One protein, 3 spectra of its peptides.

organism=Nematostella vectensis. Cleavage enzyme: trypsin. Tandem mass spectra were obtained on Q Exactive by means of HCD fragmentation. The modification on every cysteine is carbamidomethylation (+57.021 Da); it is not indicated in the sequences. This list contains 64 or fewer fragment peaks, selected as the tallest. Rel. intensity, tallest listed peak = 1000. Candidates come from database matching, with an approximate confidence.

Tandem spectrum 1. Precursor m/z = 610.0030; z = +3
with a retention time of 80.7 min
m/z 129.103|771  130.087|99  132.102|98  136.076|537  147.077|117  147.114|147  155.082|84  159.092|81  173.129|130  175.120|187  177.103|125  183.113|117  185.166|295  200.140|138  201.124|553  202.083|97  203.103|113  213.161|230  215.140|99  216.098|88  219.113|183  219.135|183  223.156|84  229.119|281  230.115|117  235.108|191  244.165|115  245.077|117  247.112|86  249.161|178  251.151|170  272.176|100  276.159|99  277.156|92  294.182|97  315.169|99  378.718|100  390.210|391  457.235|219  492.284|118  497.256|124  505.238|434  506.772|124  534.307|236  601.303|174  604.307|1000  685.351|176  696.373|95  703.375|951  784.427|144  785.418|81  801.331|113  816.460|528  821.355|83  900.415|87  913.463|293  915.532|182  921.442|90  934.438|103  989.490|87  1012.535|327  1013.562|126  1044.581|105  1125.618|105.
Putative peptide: LGKEEQVEVLVVDNTR
Conf.: confident
Fragment matches: 604.307 -> y5; 703.375 -> y6; 201.124 -> int(VE-CO); 816.460 -> y7; 505.238 -> y4; 390.210 -> y3; 1012.535 -> b9; 185.166 -> int(VL-CO); 913.463 -> b8; 229.119 -> int(VE); 213.161 -> int(VL); 457.235 -> b8(2+); 175.120 -> y1; 915.532 -> y8; 685.351 -> b6; 784.427 -> b7; 506.772 -> b9(2+); 1125.618 -> b10; 1044.581 -> y9; 315.169 -> int(GKE); 216.098 -> int(NT)

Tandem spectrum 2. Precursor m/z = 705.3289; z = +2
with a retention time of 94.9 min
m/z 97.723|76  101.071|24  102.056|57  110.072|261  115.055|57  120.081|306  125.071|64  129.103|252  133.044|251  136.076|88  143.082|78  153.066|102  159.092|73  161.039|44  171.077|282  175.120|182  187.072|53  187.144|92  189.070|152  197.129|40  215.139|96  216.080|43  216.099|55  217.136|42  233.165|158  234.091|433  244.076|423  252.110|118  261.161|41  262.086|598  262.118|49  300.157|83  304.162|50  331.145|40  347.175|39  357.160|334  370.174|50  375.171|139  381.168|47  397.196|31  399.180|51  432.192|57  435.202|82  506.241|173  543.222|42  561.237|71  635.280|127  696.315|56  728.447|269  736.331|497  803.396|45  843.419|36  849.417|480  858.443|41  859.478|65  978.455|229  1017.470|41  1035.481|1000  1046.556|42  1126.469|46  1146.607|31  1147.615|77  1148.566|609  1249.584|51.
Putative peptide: CTLGEITEAMER
Conf.: confident
Fragment matches: 1035.481 -> y9; 1148.566 -> y10; 262.086 -> b2; 736.331 -> y6; 849.417 -> y7; 234.091 -> a2; 244.076 -> b2-H2O; 357.160 -> b3-H2O; 133.044 -> a1; 978.455 -> y8; 175.120 -> y1; 506.241 -> y4; 375.171 -> b3; 635.280 -> y5; 215.139 -> int(TL); 187.144 -> int(TL-CO); 300.157 -> int(LGE); 435.202 -> y3; 561.237 -> b5; 432.192 -> b4; 102.056 -> immonium E; 696.315 -> p-H2O(2+); 187.072 -> int(GE); 304.162 -> y2; 543.222 -> b5-H2O; 1017.470 -> y9-H2O; 197.129 -> int(TL-H2O); 347.175 -> a3

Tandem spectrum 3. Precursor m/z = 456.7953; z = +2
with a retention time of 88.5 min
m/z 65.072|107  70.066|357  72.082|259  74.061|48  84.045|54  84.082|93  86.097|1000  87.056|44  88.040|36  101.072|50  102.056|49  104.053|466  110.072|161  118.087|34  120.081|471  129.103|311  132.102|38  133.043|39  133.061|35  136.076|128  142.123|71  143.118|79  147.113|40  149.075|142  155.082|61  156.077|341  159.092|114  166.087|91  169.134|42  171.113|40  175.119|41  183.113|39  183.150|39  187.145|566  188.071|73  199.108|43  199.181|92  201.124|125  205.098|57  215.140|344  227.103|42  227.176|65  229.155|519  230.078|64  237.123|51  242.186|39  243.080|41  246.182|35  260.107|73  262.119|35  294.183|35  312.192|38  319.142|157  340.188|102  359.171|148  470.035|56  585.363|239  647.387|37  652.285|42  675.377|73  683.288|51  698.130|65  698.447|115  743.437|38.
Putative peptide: TLIPELVK
Conf.: fairly confident
Fragment matches: 86.097 -> immonium L/I; 187.145 -> a2; 229.155 -> y2-NH3; 70.066 -> immonium P; 215.140 -> b2; 129.103 -> y1-H2O; 72.082 -> immonium V; 585.363 -> y5; 698.447 -> y6; 340.188 -> int(IPE); 84.082 -> immonium K-NH3; 199.181 -> int(LI-CO); 227.176 -> int(LI); 84.045 -> immonium E-H2O; 102.056 -> immonium E; 74.061 -> a1; 199.108 -> int(PE-CO); 227.103 -> int(PE); 147.113 -> y1; 246.182 -> y2

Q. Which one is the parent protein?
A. methylmalonyl-CoA mutase (NEMVEDRAFT_v1g238314, A7RHJ6).

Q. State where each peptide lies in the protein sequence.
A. LGKEEQVEVLVVDNTR (541-556), CTLGEITEAMER (607-618), TLIPELVK (727-734).

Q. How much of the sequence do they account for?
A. Out of 800 residues, 36; that is 4%.